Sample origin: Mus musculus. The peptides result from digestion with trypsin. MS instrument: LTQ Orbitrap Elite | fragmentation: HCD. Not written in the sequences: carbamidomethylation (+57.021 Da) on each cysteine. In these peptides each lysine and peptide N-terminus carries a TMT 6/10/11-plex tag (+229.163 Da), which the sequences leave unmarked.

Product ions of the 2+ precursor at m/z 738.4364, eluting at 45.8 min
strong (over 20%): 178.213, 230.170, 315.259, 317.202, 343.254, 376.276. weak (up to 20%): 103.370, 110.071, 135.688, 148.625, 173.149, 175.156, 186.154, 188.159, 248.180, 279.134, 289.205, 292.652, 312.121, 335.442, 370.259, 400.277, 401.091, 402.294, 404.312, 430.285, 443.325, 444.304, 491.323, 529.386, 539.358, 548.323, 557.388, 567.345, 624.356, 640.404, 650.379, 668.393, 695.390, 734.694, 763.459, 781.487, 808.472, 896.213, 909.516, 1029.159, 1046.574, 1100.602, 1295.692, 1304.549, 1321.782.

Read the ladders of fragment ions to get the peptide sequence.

With m/z 738.4364 and charge 2+, the precursor has a neutral mass of 1474.858 Da.

Reading the y ions from the C-terminus, with water plus a proton (19.018) as the start:
y1 376.276: +357.258 = K(+229.16)
y3 548.323: +172.047 = possibly D + G (order not shown)
y4 695.390: +147.067 = F
y5 808.472: +113.082 = L/I
y6 909.516: +101.044 = T
y7 1046.574: +137.058 = H
Last y ion to whole peptide (MH+): 429.29 = possibly L/I + S, or T + V, after taking off the terminal +229.16 (order not shown)

Reading from the N-terminal end, the b series starts at a proton (1.007):
b1 317.202: +316.195 = S with the terminal +229.16
b2 430.285: +113.083 = L/I
b3 567.345: +137.060 = H
b4 668.393: +101.048 = T
b5 781.487: +113.094 = L/I
b 1100.602: +319.115 = an open gap
The gap from the last b ion to the whole peptide (MH+, less water) is 357.25, which corresponds to K(+229.16)

Reading, N- to C-terminus: SLHTLF[172.047]K (unresolved stretches are given as masses). L stands for leucine or isoleucine, which have the same mass.

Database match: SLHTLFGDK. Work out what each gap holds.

The gap of 172.047 is GD, calculated 172.048.
Its calculated mass is 1474.855 Da, and the precursor gives 1474.858.

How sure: very high, 99%
Fragment matches:
m/z 376.276: y1+ +K
m/z 548.323: y3+ +GD
m/z 695.390: y4+ +F
m/z 808.472: y5+ +L
m/z 909.516: y6+ +T
m/z 1046.574: y7+ +H
m/z 317.202: b1+ +S
m/z 430.285: b2+ +L
m/z 567.345: b3+ +H
m/z 668.393: b4+ +T
m/z 781.487: b5+ +L
m/z 1100.602: b8+ +FGD
m/z 650.379: b4-H2O+
m/z 763.459: b5-H2O+
m/z 289.205: a1+
m/z 402.294: a2+
m/z 539.358: a3+
m/z 110.071: imm(H)
m/z 230.170: tag ion